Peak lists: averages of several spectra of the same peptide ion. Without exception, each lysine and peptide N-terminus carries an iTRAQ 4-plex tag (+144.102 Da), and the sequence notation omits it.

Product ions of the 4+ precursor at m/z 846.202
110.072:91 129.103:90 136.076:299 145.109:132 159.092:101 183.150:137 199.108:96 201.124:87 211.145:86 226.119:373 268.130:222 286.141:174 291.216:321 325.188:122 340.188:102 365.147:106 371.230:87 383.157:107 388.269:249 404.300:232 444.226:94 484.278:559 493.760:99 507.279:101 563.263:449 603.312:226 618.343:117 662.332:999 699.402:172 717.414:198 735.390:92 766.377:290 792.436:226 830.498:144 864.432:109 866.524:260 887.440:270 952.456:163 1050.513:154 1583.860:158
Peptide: MASEVPQVVSLDPTSIPIEYNTPIHDIK
How sure: highly likely, 90%
Modified residues: only the fixed ones | Chemical formula: C146[13C]6H245N35[15N]2O47S | Calculated mass: 3380.7781 Da | Explained intensity: 61% | Protein: Leucine aminopeptidase (LAP, Q8IL11) | Position in protein: 84-111 | Species: Plasmodium falciparum | Order taken from the database: M1-E4, P6-Q7, V8-I16, P17-T22, P23-D26
Peak assignments: y1 = 291.216; y2 = 404.300; y6 = 866.524; y12 = 1583.860; y12 2+ = 792.436; b4 = 563.263; b5 = 662.332; b7 = 887.440; y11-NH3 2+ = 735.390; int(IP-CO) = 183.150; int(PT) = 199.108; int(SL) = 201.124; int(IP) = 211.145; int(PQ) = 226.119; int(PTS-H2O) = 268.130; int(PTS) = 286.141; int(VPQ) = 325.188; int(PIE) = 340.188; Imm-H = 110.072; Imm-Y = 136.076; cleaved tag = 145.109

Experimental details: Taxon: Plasmodium falciparum. Fragmentation method: HCD.